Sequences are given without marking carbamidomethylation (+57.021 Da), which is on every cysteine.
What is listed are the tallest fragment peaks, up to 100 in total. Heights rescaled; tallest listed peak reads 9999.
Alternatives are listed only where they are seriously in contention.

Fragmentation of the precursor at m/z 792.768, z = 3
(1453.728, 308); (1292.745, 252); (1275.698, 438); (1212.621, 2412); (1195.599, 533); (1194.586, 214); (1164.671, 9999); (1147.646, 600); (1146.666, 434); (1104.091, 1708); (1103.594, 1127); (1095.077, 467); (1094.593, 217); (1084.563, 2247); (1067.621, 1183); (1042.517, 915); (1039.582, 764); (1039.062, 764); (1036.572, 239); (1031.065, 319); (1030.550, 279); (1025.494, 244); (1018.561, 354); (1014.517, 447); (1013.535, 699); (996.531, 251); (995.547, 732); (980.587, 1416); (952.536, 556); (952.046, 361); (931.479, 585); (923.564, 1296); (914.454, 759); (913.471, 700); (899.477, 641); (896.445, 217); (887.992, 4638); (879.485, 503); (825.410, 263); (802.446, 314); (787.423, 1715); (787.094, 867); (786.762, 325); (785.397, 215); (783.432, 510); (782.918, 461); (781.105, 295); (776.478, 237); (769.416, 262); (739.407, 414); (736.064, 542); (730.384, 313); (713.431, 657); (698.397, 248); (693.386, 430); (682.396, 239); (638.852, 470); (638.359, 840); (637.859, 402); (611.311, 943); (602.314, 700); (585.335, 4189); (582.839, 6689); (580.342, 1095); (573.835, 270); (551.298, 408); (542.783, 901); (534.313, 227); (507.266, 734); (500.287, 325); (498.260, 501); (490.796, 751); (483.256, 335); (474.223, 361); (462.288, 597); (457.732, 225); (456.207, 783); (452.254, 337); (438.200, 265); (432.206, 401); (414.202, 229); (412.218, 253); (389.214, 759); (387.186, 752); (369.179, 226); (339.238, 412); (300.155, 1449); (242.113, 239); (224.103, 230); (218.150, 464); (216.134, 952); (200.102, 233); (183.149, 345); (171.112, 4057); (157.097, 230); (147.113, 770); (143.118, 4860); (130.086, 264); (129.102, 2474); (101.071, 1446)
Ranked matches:
* AVESSKPLSNAQPSGPLKPVGNAK (confidence 0.99)
Explained intensity: 87%
Matched peaks: {"immonium Q": 101.071, "y1-H2O": 129.102, "y1-NH3": 130.086, "a2": 143.118, "y1": 147.113, "int VG": 157.097, "b2": 171.112, "int AQ": 200.102, "int SK": 216.134, "y2": 218.150, "int PSG-H2O": 224.103, "int PSG": 242.113, "b3": 300.155, "int KPL": 339.238, "b4-H2O": 369.179, "b4": 387.186, "y4": 389.214, "int PLSN": 412.218, "int ESSK": 432.206, "b5-H2O": 456.207, "y9²⁺": 462.288, "b5": 474.223, "int PLSNA": 483.256, "y10²⁺": 490.796, "b10-H2O²⁺": 498.260, "b10²⁺": 507.266, "y11²⁺": 534.313, "b11²⁺": 542.783, "y12-H2O²⁺": 573.835, "int PSGPLK": 580.342, "y12²⁺": 582.839, "y6": 585.335, "b6": 602.314, "int PLSNAQ": 611.311, "y13-H2O²⁺": 637.859, "y13-NH3²⁺": 638.359, "y14²⁺": 682.396, "y7": 713.431, "y22³⁺": 736.064, "y15²⁺": 739.407, "y16²⁺": 782.918, "precursor-H2O³⁺": 786.762, "precursor-NH3³⁺": 787.094, "precursor-NH3³⁺ 13C": 787.423, "y18-NH3²⁺": 879.485, "y18²⁺": 887.992, "b9": 899.477, "y9": 923.564, "y19²⁺": 952.046, "y10": 980.587, "y20²⁺": 995.547, "b10": 1013.535, "y21-NH3²⁺": 1030.550, "y21²⁺": 1039.062, "y11": 1067.621, "b11": 1084.563, "y22-H2O²⁺": 1094.593, "y22-NH3²⁺": 1095.077, "y22²⁺": 1103.594, "y22²⁺ 13C": 1104.091, "y12-H2O": 1146.666, "y12-NH3": 1147.646, "y12": 1164.671, "b12-NH3": 1195.599, "b12": 1212.621, "y13-NH3": 1275.698, "y13": 1292.745, "b15": 1453.728}

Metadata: Sampled organism(s): Homo sapiens. For digestion, trypsin was used. Precursor fragmentation: HCD.